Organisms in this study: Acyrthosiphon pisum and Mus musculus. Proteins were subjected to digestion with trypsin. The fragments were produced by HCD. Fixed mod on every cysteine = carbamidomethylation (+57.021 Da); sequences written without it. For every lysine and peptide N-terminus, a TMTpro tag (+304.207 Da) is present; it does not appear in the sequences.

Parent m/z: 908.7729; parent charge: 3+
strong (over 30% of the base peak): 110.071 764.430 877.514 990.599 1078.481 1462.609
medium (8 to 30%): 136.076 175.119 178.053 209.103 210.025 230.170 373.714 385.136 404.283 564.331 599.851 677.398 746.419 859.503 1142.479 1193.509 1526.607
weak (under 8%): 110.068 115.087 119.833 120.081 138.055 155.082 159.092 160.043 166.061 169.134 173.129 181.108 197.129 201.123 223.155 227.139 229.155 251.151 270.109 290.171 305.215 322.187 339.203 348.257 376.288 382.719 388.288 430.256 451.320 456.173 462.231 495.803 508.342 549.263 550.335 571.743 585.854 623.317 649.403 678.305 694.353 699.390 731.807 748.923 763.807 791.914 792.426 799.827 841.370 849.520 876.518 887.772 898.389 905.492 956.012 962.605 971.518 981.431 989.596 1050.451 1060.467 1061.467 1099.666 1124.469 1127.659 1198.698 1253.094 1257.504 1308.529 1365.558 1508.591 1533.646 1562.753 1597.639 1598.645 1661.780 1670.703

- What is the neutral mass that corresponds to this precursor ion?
  The neutral mass is 2723.297 Da, from (m/z − 1.00728) × 3.

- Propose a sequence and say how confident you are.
  VCISILHAPGDDPM(ox)GYESSAER
Est. probability: 99%

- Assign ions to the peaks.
  110.071 imm. H | 136.076 imm. Y | 155.082 internal PG | 173.129 internal IS-CO | 175.119 y1 | 181.108 internal HA-CO | 201.123 internal IS | 209.103 internal HA | 223.155 internal LH-CO | 251.151 internal LH | 270.109 internal PGD | 305.215 tag ion | 322.187 internal LHA | 376.288 a1 | 385.136 internal PGDD | 404.283 b1 | 462.231 y4 | 549.263 y5 | 564.331 b7^2+ | 571.743 y10^2+ | 599.851 b8^2+ | 649.403 a3 | 677.398 b3 | 678.305 y6 | 731.807 y14-CH4SO^2+ | 746.419 b4-H2O | 763.807 y14^2+ | 764.430 b4 | 791.914 b12^2+ | 841.370 y7 | 849.520 a5 | 859.503 b5-H2O | 877.514 b5 | 898.389 y8 | 962.605 a6 | 981.431 y9-CH4SO | 990.599 b6 | 1078.481 y10-CH4SO | 1099.666 a7 | 1124.469 y10-H2O | 1127.659 b7 | 1142.479 y10 | 1193.509 y11-CH4SO | 1198.698 b8 | 1257.504 y11 | 1308.529 y12-CH4SO | 1365.558 y13-CH4SO | 1462.609 y14-CH4SO | 1508.591 y14-H2O | 1526.607 y14 | 1533.646 y15-CH4SO | 1597.639 y15 | 1598.645 y15 M+1 | 1670.703 y16-CH4SO